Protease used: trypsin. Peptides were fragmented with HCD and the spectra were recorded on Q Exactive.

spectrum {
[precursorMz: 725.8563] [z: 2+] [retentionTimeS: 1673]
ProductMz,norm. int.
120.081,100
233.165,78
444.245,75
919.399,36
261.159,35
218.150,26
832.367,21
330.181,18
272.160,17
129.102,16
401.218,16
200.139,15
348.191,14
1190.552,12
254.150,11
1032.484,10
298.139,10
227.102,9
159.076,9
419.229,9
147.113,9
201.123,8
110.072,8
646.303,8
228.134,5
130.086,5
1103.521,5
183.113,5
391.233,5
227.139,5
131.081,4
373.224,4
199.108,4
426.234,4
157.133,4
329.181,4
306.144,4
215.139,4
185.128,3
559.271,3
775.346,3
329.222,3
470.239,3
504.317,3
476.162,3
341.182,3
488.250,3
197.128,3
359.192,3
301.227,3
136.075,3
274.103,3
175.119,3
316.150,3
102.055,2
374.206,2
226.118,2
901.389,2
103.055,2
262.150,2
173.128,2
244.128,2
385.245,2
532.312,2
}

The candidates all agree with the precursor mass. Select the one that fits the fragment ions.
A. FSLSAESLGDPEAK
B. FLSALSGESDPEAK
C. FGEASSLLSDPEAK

The answer is B. Matched fragment ions of the b and y series: 6 for A, 15 for B and 5 for C.

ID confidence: firm, 99%
Peaks accounted for: immonium E at 102.055, immonium F at 120.081, y1-18 at 129.102, y1-17 at 130.086, internal SA-28 at 131.081, y1 at 147.113, internal AL-28 at 157.133, internal SA at 159.076, internal AL at 185.128, internal PE-28 at 199.108, y2-18 at 200.139, y2-17 at 201.123, y2 at 218.150, internal PE at 227.102, a2 at 233.165, internal LSA-18 at 254.150, b2 at 261.159, internal LSA at 272.160, internal SGE at 274.103, internal PEA at 298.139, y3-18 at 329.181, b3-18 at 330.181, b3 at 348.191, internal SALS at 359.192, internal LSAL at 385.245, a4 at 391.233, b4-18 at 401.218, b4 at 419.229, y4-18 at 426.234, y4 at 444.245, a5 at 504.317, b5 at 532.312, y5 at 559.271, y6 at 646.303, y7 at 775.346, y8 at 832.367, y9-18 at 901.389, y9 at 919.399, y10 at 1032.484, y11 at 1103.521, y12 at 1190.552